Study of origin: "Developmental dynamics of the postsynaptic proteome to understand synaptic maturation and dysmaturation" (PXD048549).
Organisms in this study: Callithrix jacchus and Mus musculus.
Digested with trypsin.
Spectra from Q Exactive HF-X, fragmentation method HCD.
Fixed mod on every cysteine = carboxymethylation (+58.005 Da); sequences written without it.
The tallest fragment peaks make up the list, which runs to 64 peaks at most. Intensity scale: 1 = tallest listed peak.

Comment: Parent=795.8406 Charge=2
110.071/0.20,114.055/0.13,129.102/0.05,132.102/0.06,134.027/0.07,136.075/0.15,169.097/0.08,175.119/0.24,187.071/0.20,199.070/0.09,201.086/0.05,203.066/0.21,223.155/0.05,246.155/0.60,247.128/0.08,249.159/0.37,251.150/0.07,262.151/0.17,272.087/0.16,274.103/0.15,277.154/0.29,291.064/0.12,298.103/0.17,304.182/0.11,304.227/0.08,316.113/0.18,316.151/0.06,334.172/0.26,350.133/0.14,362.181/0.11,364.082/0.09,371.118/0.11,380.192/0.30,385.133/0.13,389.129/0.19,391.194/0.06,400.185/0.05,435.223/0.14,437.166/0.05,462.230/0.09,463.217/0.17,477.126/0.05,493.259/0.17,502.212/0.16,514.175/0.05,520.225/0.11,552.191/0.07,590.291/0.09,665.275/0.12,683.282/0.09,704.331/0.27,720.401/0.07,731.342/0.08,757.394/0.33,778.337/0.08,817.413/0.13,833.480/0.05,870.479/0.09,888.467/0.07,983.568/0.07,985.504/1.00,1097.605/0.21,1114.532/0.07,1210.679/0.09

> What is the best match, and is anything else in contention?
[Acetyl]-ASDCEPALNQAESR (99%)

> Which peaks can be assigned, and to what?
175.119 y(1); 262.151 y(2); 391.194 y(3); 462.230 y(4); 590.291 y(5); 704.331 y(6); 817.413 y(7); 888.467 y(8); 985.504 y(9); 493.259 y(9)++; 1114.532 y(10); 114.055 b(1); 201.086 b(2); 316.113 b(3); 477.126 b(4); 298.103 b(3)-H2O; 364.082 internal SDC